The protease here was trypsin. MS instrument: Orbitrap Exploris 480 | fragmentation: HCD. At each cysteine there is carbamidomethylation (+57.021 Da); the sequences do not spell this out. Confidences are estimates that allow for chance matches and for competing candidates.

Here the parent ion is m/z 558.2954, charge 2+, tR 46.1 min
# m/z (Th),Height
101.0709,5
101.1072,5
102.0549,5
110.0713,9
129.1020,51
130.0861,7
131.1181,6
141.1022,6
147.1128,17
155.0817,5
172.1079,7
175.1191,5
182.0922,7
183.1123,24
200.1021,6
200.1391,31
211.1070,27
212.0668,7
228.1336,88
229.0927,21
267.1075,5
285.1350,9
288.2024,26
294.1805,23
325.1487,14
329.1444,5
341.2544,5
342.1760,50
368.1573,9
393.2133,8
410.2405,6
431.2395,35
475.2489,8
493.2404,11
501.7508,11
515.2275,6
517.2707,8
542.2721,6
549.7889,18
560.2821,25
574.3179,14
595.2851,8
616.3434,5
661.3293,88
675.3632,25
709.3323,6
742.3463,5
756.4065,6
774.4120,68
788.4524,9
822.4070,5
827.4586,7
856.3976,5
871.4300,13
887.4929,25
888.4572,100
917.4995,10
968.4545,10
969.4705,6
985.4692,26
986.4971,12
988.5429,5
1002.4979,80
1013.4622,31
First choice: INNLTEHFK 99%
Modifications: none; Chemical formula: C50H78N14O15; Calculated mass: 1114.5771 Da; Observed mass: 1114.576 Da; Order not shown by the fragments: none
Identified fragments:
ion	m/z
imm K	101.1072
imm E	102.0549
imm H	110.0713
y1-18	129.1020
y1-17	130.0861
y1	147.1128
a2	200.1391
b2-17	211.1070
b2	228.1336
int. NN	229.0927
int. EH	267.1075
int. HF	285.1350
y2	294.1805
b3-17	325.1487
b3	342.1760
int. TEH	368.1573
y3	431.2395
y8-17^2	493.2404
y8^2	501.7508
int. TEHF	515.2275
y4-18	542.2721
y4	560.2821
y5	661.3293
y6-18	756.4065
y6	774.4120
b7	822.4070
y7-17	871.4300
y7	888.4572
b8	969.4705
y8-17	985.4692
y8	1002.4979
Apparently also in the isolation window: KVISAVGGDIR, 2+, precursor 557.83. Ions: y1 175.1191, y2 288.2024, b3 341.2544, y5 517.2707, y6 616.3434, b9 827.4586, y9 887.4929